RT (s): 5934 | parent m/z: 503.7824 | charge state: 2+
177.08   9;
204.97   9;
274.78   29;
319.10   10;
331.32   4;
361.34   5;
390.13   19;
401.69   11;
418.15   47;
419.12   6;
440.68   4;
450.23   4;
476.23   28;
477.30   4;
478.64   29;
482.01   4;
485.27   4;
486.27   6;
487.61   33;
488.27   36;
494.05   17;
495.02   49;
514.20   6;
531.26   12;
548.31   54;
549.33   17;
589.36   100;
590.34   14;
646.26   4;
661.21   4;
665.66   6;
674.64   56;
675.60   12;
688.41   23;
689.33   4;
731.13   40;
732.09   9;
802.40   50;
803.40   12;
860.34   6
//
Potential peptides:
#1 GFNVIDTIK (99%)
Modified residues: none | Molecular formula: C46H75N11O14 | Theoretical neutral mass: 1005.5495 Da | Share of listed intensity explained: 51% | Cleavages seen: 6 of 8 | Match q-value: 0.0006 | Protein: Peroxidase (KIW84_034001, A0A9D5B4K6) | Organism: Pisum sativum | Observed mass: 1005.550 Da
Ions assigned:
y5: 589.36
y7: 802.40
precursor-H2O++: 495.02
b4: 418.15
y4: 476.23
y6: 688.41
y5 isotope: 590.34
b5: 531.26
y7 isotope: 803.40
y7++: 401.69
b3: 319.10
b2: 204.97
a2: 177.08
b8: 860.34
b5-NH3: 514.20
b4 isotope: 419.12
y3: 361.34
y6 isotope: 689.33
b6: 646.26
y4 isotope: 477.30

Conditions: The analysed material came from Lathyrus oleraceus. The sample: strain: k-3358 (low responsive); material: root; treatment: Rhizobium leguminosarum bv. viciae RCAM 1026 + arbuscular mycorrhizal fungi; time: 4 weeks growth; medium: non-sterile soil. Cleaved with trypsin. MS2 spectra: CID, acquired on LTQ Orbitrap. MS2 resolution: low (0.5 m/z tolerance).